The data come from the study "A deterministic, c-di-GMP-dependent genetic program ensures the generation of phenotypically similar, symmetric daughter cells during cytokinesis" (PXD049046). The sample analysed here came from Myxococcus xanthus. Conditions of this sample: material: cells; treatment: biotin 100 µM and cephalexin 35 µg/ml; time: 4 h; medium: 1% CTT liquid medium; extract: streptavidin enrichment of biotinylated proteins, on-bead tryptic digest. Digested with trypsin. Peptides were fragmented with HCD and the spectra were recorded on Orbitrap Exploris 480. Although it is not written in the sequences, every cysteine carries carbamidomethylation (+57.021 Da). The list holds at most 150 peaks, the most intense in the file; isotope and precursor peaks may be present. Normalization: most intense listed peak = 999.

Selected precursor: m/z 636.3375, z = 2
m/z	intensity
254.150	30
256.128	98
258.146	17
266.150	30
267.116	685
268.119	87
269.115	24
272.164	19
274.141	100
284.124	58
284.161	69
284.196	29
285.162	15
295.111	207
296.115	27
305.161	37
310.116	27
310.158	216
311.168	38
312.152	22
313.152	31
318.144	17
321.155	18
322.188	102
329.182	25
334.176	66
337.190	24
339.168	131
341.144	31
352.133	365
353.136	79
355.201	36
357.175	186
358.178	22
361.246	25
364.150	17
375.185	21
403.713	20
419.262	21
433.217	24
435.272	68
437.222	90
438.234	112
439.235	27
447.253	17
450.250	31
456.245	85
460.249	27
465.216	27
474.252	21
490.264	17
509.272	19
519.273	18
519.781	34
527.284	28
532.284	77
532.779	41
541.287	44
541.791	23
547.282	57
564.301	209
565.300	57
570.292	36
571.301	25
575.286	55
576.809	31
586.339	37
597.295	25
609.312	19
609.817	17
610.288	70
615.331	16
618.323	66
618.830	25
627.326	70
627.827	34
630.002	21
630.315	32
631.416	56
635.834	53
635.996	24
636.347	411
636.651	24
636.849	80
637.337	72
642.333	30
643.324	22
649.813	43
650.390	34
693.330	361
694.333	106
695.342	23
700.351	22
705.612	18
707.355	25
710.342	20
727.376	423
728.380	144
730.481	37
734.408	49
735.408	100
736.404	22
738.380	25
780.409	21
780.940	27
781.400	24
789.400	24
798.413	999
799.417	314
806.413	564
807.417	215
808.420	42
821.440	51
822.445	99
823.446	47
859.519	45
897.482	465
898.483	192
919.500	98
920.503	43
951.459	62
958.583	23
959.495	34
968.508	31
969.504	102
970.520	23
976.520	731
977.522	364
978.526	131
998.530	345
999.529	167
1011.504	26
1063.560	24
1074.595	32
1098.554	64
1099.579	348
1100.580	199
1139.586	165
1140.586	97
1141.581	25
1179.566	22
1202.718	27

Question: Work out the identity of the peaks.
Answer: 322.188 is y2; 435.272 is y3; 727.376 is y5; 798.413 is y6; 897.482 is y7; 998.530 is y8; 1099.579 is y9; 274.141 is b3; 375.185 is b4; 474.252 is b5; 305.161 is y2-NH3; 547.282 is y4-NH3; 710.342 is y5-NH3; 780.409 is y6-H2O; 541.287 is y9-H2O²⁺; 576.809 is y10-H2O²⁺; 256.128 is b3-H2O; 357.175 is b4-H2O; 456.245 is b5-H2O; 527.284 is b6-H2O; 627.326 is prec-H2O²⁺; 334.176 is int VAY; 364.150 is int AYE; 358.178 is b4-H2O iso1; 541.791 is y9-H2O²⁺ iso1; 627.827 is prec-H2O²⁺ iso1; 728.380 is y5 iso1; 799.417 is y6 iso1; 898.483 is y7 iso1; 999.529 is y8 iso1; 1100.580 is y9 iso1

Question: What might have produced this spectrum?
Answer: TATTVAYEIFR (secure)
Likely co-fragmented peptide: MYGLLENQFR/2 at m/z 635.82, with 295.111 is b2; 352.133 is b3; 465.216 is b4; 693.330 is y5; 806.413 is y6; 919.500 is y7; 976.520 is y8; 1139.586 is y9